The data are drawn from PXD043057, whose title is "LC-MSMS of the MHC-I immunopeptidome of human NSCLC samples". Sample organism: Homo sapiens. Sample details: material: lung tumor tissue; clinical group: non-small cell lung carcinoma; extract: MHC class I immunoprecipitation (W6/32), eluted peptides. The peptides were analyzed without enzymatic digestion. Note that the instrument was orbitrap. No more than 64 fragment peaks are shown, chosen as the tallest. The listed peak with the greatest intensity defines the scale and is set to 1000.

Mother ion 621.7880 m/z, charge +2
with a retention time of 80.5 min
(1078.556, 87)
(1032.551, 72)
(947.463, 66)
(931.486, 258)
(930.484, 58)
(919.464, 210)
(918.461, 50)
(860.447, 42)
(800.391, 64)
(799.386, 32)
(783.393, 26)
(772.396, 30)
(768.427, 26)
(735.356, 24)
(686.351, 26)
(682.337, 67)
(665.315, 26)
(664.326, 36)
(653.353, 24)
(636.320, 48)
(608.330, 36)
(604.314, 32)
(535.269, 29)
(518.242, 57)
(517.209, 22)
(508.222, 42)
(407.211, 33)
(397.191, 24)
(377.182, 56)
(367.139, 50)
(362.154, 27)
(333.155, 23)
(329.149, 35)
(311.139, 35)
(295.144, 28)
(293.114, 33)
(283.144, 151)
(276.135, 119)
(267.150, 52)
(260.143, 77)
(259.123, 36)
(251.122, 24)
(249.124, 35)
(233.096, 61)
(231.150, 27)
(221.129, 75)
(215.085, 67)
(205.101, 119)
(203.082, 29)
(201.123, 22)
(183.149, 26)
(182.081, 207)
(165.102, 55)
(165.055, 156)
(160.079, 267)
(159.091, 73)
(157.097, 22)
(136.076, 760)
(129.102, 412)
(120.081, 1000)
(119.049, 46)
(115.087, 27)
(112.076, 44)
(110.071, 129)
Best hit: MTFQMKFFY
How sure: near certain
Competing matches: n/a
Modified residues: none
Elemental formula: C61H83N11O13S2
Explained intensity: 42%
Bonds covered: 5 of 8
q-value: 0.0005
Annotated peaks:
imm. F 120.081
imm. Y 136.076
y1 182.081
a2 205.101
b2-18 215.085
b2 233.096
y2-18 311.139
y2 329.149
b3-18 362.154
int TFQ 377.182
int MKF 407.211
b4 508.222
int FQMK 535.269
y4 604.314
y5 735.356